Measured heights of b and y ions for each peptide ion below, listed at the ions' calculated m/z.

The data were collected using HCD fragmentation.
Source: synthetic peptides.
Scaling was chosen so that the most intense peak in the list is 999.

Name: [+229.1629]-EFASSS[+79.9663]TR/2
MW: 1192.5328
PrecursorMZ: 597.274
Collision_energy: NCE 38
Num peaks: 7
175.1190 999 y(1)
276.1666 609 y(2)
359.2128 669 b(1)
506.2812 380 b(2)
577.3184 639 b(3)
664.3503 729 b(4)
751.3824 70 b(5)

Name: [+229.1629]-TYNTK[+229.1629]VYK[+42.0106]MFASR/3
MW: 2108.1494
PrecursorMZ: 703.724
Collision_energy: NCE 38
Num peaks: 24
175.1190 869 y(1)
262.1510 110 y(2)
331.2179 569 b(1)
333.1881 160 y(3)
480.2565 200 y(4)
494.2812 220 b(2)
533.8185 679 b(5)(2+)
583.3527 589 b(6)(2+)
608.3242 190 b(3)
611.2970 260 y(5)
664.8843 649 b(7)(2+)
700.8997 180 y(9)(2+)
709.3718 150 b(4)
749.9371 999 b(8)(2+)
751.4236 180 y(10)(2+)
781.4025 280 y(6)
808.4450 180 y(11)(2+)
815.4574 549 b(9)(2+)
888.9916 270 b(10)(2+)
889.9767 440 y(12)(2+)
924.5101 130 b(11)(2+)
944.4658 400 y(7)
968.0261 390 b(12)(2+)
1043.5343 230 y(8)

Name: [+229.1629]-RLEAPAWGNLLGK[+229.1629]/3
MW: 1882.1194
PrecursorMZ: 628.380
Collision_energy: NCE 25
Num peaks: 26
314.7026 4 b(3)(2+)
330.2363 2 y(4)(2+)
350.2212 1 b(4)(2+)
376.2757 3 y(1)
398.7476 1 b(5)(2+)
433.2972 39 y(2)
508.8082 2 y(7)(2+)
527.3058 8 b(7)(2+)
546.3813 37 y(3)
555.8165 6 b(8)(2+)
592.8531 2 y(9)(2+)
612.8380 26 b(9)(2+)
628.3716 999 y(10)(2+)
659.4653 5 y(4)
669.3800 54 b(10)(2+)
699.4351 2 b(4)
725.9221 39 b(11)(2+)
754.4328 4 b(12)(2+)
773.5082 4 y(5)
830.5297 5 y(6)
867.5250 4 b(6)
1016.6090 1 y(7)
1053.6042 3 b(7)
1110.6257 3 b(8)
1224.6687 3 b(9)
1337.7527 1 b(10)

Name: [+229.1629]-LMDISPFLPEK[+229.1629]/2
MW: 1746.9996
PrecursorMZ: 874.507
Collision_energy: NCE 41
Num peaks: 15
343.2543 320 b(1)
376.2757 330 y(1)
474.2948 130 b(2)
505.3183 50 y(2)
589.3217 999 b(3)
602.3711 699 y(3)
702.4058 190 b(4)
715.4551 100 y(4)
789.4378 210 b(5)
862.5236 20 y(5)
886.4905 20 b(6)
959.5764 80 y(6)
1033.5590 80 b(7)
1046.6084 30 y(7)
1146.6431 30 b(8)

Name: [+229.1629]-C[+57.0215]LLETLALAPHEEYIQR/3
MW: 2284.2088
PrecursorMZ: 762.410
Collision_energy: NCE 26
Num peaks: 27
175.1190 90 y(1)
416.2616 30 y(3)
487.7382 120 y(7)(2+)
536.2645 789 y(8)(2+)
571.7831 140 y(9)(2+)
579.3250 50 y(4)
616.3690 40 b(3)
628.3251 70 y(10)(2+)
663.8437 60 y(11)(2+)
708.3675 50 y(5)
720.3857 30 y(12)(2+)
745.4116 100 b(4)
789.4316 60 b(12)(2+)
837.4101 130 y(6)
846.4592 220 b(5)
853.9529 70 b(13)(2+)
935.4846 40 b(14)(2+)
959.5433 100 b(6)
974.4690 70 y(7)
992.0266 40 b(15)(2+)
1030.5804 380 b(7)
1056.0559 50 b(16)(2+)
1071.5217 999 y(8)
1142.5588 210 y(9)
1143.6646 180 b(8)
1214.7017 290 b(9)
1255.6429 70 y(10)